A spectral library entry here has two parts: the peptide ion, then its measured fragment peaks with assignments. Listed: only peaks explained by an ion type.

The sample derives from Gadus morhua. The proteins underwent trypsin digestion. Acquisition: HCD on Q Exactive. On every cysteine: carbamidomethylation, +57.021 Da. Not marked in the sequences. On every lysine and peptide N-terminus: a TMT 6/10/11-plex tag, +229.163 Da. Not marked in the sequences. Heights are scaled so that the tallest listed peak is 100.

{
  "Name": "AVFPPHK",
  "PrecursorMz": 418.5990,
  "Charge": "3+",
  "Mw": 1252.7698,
  "msms": {"110.07": [93, "immonium H"], "120.08": [63, "immonium F"], "230.17": [78, "whole tag"], "235.12": [4, "internal PH"], "257.17": [13, "y_2²⁺"], "273.21": [6, "a_1"], "301.21": [22, "b_1"], "305.70": [7, "y_3²⁺"], "354.22": [6, "y_4²⁺"], "359.25": [3, "y_1-NH3"], "372.28": [13, "a_2"], "376.28": [100, "y_1"], "400.28": [75, "b_2"], "513.34": [36, "y_2"], "519.35": [13, "a_3"], "547.35": [90, "b_3"], "610.39": [31, "y_3"]}
}
Reliability: very likely

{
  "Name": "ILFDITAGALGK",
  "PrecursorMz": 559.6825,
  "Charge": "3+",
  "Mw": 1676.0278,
  "msms": {"120.08": [6, "immonium F"], "145.10": [3, "internal TA-CO"], "155.08": [3, "internal TA-H2O"], "173.09": [5, "internal TA"], "197.13": [5, "internal IT-H2O"], "200.10": [3, "internal AGA"], "215.14": [2, "internal IT"], "230.11": [6, "internal TAG"], "230.17": [23, "whole tag"], "263.10": [4, "internal FD"], "273.69": [1, "y_3²⁺"], "315.26": [5, "a_1"], "343.25": [11, "b_1"], "376.27": [17, "y_1"], "415.29": [1, "y_2-H2O"], "428.34": [1, "a_2"], "433.30": [100, "y_2"], "456.34": [20, "b_2"], "546.38": [34, "y_3"], "575.41": [2, "a_3"], "603.41": [15, "b_3"], "617.42": [8, "y_4"], "674.44": [22, "y_5"], "718.43": [99, "b_4"], "745.48": [7, "y_6"], "803.52": [3, "a_5"], "831.52": [24, "b_5"], "846.52": [2, "y_7"], "914.55": [15, "b_6-H2O"], "932.56": [8, "b_6"], "985.59": [1, "b_7-H2O"], "1003.60": [2, "b_7"], "1004.60": [2, "b_7+i"], "1060.62": [7, "b_8"], "1131.66": [3, "b_9"]}
}
Reliability: near certain

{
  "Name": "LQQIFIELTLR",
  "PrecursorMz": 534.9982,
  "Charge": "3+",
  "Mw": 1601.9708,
  "msms": {"112.09": [4, "immonium R-NH3"], "120.08": [95, "immonium F"], "158.09": [12, "y_1-NH3"], "175.12": [52, "y_1"], "187.14": [7, "internal LT-CO"], "197.13": [7, "internal LT-H2O"], "215.14": [12, "internal LT"], "230.17": [64, "whole tag"], "233.17": [16, "internal IF-CO"], "243.13": [9, "internal IE"], "261.16": [6, "internal IF"], "271.18": [25, "y_2-NH3"], "288.20": [7, "y_2"], "315.26": [5, "a_1"], "343.25": [32, "b_1"], "372.22": [6, "y_3-NH3"], "389.25": [12, "y_3"], "390.20": [4, "internal FIE"], "443.32": [4, "a_2"], "471.31": [55, "b_2"], "502.34": [30, "y_4"], "571.38": [20, "a_3"], "599.37": [100, "b_3"], "613.37": [6, "y_5-H2O"], "631.38": [53, "y_5"], "684.46": [8, "a_4"], "695.43": [4, "b_4-NH3"], "712.46": [52, "b_4"], "744.46": [56, "y_6"], "831.53": [5, "a_5"], "859.53": [19, "b_5"], "891.53": [40, "y_7"]}
}
Reliability: very likely